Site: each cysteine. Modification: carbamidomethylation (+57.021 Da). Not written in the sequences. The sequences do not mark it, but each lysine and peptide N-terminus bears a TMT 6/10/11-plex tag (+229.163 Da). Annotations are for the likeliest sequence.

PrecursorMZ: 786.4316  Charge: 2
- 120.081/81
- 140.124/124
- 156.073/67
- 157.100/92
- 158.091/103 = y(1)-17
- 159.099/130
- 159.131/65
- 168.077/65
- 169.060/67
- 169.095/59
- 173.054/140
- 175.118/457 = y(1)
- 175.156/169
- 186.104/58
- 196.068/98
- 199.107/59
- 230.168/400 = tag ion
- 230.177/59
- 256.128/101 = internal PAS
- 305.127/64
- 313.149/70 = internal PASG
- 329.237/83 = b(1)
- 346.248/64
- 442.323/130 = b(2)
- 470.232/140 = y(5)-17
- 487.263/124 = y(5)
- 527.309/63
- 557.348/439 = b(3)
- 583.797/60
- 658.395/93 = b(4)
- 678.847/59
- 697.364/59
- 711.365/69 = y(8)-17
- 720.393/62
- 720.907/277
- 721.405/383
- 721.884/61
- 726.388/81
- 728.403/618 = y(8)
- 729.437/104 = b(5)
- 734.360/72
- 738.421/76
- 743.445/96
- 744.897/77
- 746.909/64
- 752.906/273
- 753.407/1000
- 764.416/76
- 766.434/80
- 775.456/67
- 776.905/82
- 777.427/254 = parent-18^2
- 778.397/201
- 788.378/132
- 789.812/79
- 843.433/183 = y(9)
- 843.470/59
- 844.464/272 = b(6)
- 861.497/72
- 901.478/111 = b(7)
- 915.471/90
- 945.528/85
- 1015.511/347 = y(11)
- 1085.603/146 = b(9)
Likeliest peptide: VLDTADGALPASGR [99%]
Theoretical neutral mass: 1570.8518 Da | Intensity explained: 45% | Bonds covered: 9 of 13

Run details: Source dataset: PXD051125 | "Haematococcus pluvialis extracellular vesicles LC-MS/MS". The study profiles the proteins of extracellular vesicles isolated from the culture medium of the microalga Haematococcus pluvialis at three growth stages (green vegetative motile, green nonmotile, red nonmotile cyst), grown under high light and sodium acetate stress. Two biological replicates per stage were TMT-labelled, pooled, and fractionated by HPLC before LC-MS/MS. Digested with trypsin.